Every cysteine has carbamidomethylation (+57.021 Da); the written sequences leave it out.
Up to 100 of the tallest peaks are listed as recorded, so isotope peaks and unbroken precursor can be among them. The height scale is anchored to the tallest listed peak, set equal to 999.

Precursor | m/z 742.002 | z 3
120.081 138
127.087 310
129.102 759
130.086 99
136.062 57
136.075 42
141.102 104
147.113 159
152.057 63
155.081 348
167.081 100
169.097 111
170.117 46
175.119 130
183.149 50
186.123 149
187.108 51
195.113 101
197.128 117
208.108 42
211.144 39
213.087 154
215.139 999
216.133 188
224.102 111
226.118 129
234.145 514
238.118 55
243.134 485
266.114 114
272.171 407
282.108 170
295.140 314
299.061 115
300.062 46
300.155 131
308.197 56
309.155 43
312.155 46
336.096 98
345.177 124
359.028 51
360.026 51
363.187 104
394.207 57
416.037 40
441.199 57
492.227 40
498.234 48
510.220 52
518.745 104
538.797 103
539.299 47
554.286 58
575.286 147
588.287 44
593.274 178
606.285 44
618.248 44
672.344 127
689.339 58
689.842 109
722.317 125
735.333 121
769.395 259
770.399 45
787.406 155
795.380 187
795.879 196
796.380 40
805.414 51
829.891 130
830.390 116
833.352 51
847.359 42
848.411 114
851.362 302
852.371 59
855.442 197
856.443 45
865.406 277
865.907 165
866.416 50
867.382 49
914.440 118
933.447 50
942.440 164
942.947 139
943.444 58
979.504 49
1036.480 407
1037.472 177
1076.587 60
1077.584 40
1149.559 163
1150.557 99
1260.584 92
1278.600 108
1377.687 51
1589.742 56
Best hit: LEGPAS(+79.97)PDVELGKEETEESK
Probability correct: 0.99
Modified residues: phosphorylation on S6 | Formula: C90H147N22O41P | Theoretical neutral mass: 2222.9832 Da | Backbone bonds with an ion: 14 of 19 | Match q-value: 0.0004 | Residues whose order the peaks leave open: L1-E2, P4-S6, P7-D8, G12-K13
Explained peaks: int. GP-CO at 127.087; y1-H2O at 129.102; y1-NH3 at 130.086; int. PA-CO at 141.102; y1 at 147.113; int. GP at 155.081; int. PA at 169.097; int. GK at 186.123; int. PD at 213.087; a2 at 215.139; y2-H2O at 216.133; int. GPA at 226.118; y2 at 234.145; b2 at 243.134; b3 at 300.155; int. PDV at 312.155; int. PAS(+79.97) at 336.096; y3-H2O at 345.177; y3 at 363.187; int. PDVE at 441.199; y4 at 492.227; y9++ at 518.745; y10++ at 575.286; y5 at 593.274; y12++ at 689.339; y6 at 722.317; y14++ at 795.380; y14++ 13C at 795.879; y14++ 13C2 at 796.380; y15-H3PO4++ at 829.891; y15-H3PO4++ 13C at 830.390; y7-H2O at 833.352; b9-H3PO4 at 848.411; y7 at 851.362; y7 13C at 852.371; y16-H3PO4++ at 865.406; y16-H3PO4++ 13C at 865.907; y16-H3PO4++ 13C2 at 866.416; y18-H3PO4++ at 942.440; y18-H3PO4++ 13C at 942.947; y18-H3PO4++ 13C2 at 943.444; y9 at 1036.480; y10 at 1149.559; y10 13C at 1150.557; y11-H2O at 1260.584; y11 at 1278.600; y12 at 1377.687; y14 at 1589.742

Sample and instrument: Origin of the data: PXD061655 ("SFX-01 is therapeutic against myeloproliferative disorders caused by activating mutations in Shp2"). Sample organism: Mus musculus. Sample details: material: CD11b+ myeloid bone marrow cells; genotype: Ptpn11 D61G heterozygous; time: 2 h; medium: serum-free medium; extract: TiO2-enriched phosphopeptides. The peptides result from digestion with trypsin. The peptides were measured on Q Exactive.